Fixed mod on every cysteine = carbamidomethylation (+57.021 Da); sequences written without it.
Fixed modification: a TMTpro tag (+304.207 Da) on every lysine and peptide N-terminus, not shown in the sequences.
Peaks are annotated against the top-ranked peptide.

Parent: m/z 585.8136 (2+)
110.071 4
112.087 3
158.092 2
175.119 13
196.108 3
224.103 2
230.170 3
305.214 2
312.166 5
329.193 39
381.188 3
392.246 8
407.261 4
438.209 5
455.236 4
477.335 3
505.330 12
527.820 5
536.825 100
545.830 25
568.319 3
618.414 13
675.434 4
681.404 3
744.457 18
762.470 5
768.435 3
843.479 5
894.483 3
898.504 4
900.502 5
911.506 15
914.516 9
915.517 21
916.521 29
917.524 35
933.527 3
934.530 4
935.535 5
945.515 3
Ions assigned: 175.119 -> y1; 329.193 -> y3; 392.246 -> b1; 505.330 -> b2; 618.414 -> b3; 675.434 -> b4; 158.092 -> y1-NH3; 312.166 -> y3-NH3; 455.236 -> y5-H3PO4; 568.319 -> y6-H3PO4; 681.404 -> y7-H3PO4; 381.188 -> y7-H2O++; 744.457 -> b5-H3PO4; 477.335 -> a2; 536.825 -> precursor-H3PO4++; 112.087 -> immonium R-NH3; 305.214 -> intact tag
First choice: SLIGS(ph)PGR (firm, 99%)
Chemical formula: C41[13C]7H85N12[15N]2O17P
Calculated monoisotopic mass: 1169.6130 Da
Explained intensity: 54%
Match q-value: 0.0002
Species: Homo sapiens
Precursor neutral mass: 1169.613 Da
Order not shown by the fragments: P6-G7

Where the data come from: Biological source: Homo sapiens. Conditions of this sample: strain: HEC-50B; material: cells; time: 12 days culture; extract: phosphopeptides (Fe-NTA enrichment); mixed conditions: wild type and MAPK14 knockout, 2D monolayer and 3D spheroid; fraction: 1. Cleavage enzyme: trypsin. Instrument: Orbitrap Exploris 480; fragmentation: HCD.